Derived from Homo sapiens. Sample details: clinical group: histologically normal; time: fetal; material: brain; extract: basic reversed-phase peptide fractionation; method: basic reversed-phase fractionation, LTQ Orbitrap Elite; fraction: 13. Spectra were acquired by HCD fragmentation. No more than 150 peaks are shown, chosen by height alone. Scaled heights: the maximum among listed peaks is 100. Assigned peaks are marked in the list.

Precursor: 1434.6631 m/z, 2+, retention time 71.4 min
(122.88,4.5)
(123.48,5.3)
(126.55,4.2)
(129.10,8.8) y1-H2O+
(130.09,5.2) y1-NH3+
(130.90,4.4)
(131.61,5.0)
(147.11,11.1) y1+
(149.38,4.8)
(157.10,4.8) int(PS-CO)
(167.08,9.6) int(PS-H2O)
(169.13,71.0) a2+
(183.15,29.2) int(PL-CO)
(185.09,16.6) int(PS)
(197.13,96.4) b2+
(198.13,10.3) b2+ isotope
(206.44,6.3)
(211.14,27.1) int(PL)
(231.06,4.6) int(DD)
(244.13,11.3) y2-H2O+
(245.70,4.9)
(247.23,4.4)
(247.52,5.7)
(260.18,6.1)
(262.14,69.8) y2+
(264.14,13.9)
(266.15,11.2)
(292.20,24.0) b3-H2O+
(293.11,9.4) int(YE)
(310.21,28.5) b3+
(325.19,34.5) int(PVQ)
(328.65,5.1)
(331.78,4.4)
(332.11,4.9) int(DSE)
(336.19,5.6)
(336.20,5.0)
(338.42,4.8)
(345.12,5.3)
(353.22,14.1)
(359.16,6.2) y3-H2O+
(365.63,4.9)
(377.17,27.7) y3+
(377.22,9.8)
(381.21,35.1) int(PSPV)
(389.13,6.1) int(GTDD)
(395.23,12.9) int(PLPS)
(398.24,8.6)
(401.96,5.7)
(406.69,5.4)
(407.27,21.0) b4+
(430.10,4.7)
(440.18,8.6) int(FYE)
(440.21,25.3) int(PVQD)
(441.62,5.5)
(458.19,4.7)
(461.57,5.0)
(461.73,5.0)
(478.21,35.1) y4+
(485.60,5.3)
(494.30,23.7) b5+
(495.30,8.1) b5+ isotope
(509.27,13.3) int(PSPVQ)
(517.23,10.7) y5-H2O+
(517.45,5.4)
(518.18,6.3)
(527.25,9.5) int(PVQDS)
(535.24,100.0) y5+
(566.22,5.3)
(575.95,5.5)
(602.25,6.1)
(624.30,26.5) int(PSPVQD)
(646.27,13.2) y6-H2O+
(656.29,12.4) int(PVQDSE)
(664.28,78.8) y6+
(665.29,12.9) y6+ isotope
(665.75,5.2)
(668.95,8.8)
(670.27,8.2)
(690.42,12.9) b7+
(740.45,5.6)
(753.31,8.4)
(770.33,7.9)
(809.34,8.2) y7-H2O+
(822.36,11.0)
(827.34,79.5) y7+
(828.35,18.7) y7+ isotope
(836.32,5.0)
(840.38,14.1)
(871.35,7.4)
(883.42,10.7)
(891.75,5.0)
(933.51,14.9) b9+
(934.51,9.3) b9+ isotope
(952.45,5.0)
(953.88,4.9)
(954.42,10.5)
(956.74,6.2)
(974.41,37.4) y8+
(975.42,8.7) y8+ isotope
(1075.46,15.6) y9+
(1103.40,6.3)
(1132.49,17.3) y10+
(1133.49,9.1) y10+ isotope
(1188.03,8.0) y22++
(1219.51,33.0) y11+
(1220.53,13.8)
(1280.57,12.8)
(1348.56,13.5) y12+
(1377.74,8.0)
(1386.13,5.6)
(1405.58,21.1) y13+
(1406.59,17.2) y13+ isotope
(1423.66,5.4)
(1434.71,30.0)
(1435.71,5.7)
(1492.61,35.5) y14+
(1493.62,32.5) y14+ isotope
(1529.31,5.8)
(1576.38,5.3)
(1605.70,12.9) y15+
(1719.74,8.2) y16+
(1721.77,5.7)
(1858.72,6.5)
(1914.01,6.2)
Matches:
1) VPLPSPVQDSENLSGESGTFYEGTDDK, firm
Precursor mass error: +4.6 ppm; Bonds covered: 22 of 26; Source protein: Microtubule-associated protein 2 (MAP2, P11137); Residues: 877-903; Protein's organism: Homo sapiens; Measured neutral mass: 2867.312 Da; Residues whose order the peaks leave open: V1-P2, P6-V7, Q8-D9, S10-E11